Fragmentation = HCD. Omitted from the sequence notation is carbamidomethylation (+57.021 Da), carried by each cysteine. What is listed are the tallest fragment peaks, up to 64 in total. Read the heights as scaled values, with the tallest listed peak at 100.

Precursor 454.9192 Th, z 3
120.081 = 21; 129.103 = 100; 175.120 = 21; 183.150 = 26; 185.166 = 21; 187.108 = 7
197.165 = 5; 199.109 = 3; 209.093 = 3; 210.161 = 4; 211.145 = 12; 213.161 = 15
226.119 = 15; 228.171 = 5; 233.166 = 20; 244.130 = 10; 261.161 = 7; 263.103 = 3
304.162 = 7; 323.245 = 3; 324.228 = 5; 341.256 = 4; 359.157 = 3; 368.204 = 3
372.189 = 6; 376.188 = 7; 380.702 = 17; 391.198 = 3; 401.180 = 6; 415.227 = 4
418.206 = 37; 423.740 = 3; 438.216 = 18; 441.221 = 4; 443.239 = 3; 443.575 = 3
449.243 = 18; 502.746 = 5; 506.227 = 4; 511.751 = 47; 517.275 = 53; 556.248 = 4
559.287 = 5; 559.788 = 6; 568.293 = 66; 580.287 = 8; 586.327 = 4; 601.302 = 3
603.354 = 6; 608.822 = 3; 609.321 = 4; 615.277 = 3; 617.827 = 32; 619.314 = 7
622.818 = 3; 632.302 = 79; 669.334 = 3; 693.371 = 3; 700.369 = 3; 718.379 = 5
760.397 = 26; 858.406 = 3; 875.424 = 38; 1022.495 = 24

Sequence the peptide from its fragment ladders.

The precursor m/z of 454.9192 at charge 3+ translates to a neutral mass of 1361.736 Da.

y series from the C-terminal end, starting value H2O + H+ (19.018):
y1 175.120: +156.102 = R
y2 304.162: +129.042 = E
y3 418.206: +114.044 = N
y4 517.275: +99.069 = V
y5 632.302: +115.027 = D
y6 760.397: +128.095 = K
y7 875.424: +115.027 = D
y8 1022.495: +147.071 = F
From the last y ion up to MH+: 340.25 = residues not identified by this step

Reading the b ions from the N-terminus, with a proton (1.007) as the start:
b2 228.171: +227.164 = maybe K + V; order not shown
b3 341.256: +113.085 = L/I
b5 603.354: +262.098 = maybe D + F, or M + M; order not shown

From these steps alone: {227.164}LFDKDVNER. Any L could be I.

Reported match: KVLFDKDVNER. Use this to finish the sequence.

Gap 227.164 -> KV (227.163)
Calculated mass 1361.730 Da; observed 1361.736 Da.

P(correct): 0.99
Ions assigned:
632.302 y5
568.293 y9^2
517.275 y4
511.751 y8^2
875.424 y7
418.206 y3
617.827 y10^2
760.397 y6
1022.495 y8
175.120 y1
185.166 internal VL-CO
120.081 immonium F
233.166 internal LF-CO
449.243 parent-NH3^3
438.216 y7^2
380.702 y6^2
213.161 internal VL
211.145 b2-NH3
244.130 internal DK
304.162 y2
261.161 internal LF
376.188 internal LFD
603.354 b5
401.180 y3-NH3
559.788 y9-H2O^2 isotope
372.189 y6-NH3^2
228.171 b2
559.287 y9-H2O^2
324.228 b3-NH3
502.746 y8-H2O^2
586.327 b5-NH3
415.227 b7-NH3^2
341.256 b3
210.161 b2-H2O
506.227 internal FDKD
609.321 y10-H2O^2 isotope
615.277 y5-NH3
608.822 y10-H2O^2
263.103 internal FD
858.406 y7-NH3
323.245 b3-H2O
423.740 b7^2
359.157 internal DKD
391.198 internal FDK